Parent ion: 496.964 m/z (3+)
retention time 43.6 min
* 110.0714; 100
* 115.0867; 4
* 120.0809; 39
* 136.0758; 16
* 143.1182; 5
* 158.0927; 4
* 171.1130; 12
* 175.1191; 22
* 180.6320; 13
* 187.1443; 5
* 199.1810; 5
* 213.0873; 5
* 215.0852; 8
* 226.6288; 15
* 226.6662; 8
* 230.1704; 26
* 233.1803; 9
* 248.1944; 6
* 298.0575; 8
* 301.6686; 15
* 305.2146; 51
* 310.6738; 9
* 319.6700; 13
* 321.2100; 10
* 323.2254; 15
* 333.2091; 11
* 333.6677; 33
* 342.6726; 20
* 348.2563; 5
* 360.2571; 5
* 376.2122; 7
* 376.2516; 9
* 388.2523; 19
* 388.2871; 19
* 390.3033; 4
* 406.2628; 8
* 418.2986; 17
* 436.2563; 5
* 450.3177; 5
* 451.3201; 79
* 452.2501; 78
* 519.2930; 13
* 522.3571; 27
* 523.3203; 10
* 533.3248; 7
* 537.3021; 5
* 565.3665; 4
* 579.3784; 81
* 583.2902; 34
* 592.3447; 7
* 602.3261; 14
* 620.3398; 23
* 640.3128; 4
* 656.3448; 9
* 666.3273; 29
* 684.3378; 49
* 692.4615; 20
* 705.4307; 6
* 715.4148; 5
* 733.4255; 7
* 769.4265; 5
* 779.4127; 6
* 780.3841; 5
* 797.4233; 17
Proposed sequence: (+304.21)-M(+15.99)MTILGAK(+304.21) [0.90] or (+304.21)-MM(+15.99)TILGAK(+304.21) [0.05]
Formula: C53[13C]14H119N11[15N]4O17S2
Matched intensity: 47%
Protein match: Chromodomain-helicase-DNA-binding protein 3 (CHD3, Q12873)
Organism: Homo sapiens
Measured neutral mass: 1487.870 Da
Residues whose order the peaks leave open: none
Fragment assignments (best match): 451.3201 y1, 522.3571 y2, 579.3784 y3, 692.4615 y4, 452.2501 b1, 583.2902 b2, 684.3378 b3, 797.4233 b4, 519.2930 b2-64, 620.3398 b3-64, 666.3273 b3-18, 733.4255 b4-64, 779.4127 b4-18, 656.3448 a3, 769.4265 a4, 305.2146 whole tag

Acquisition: Species: Homo sapiens. Recorded for this sample: strain: LNCaP; material: nuclear lysate. The protease used was trypsin. For these measurements the instrument was Orbitrap Exploris 480 and fragmentation was done by HCD.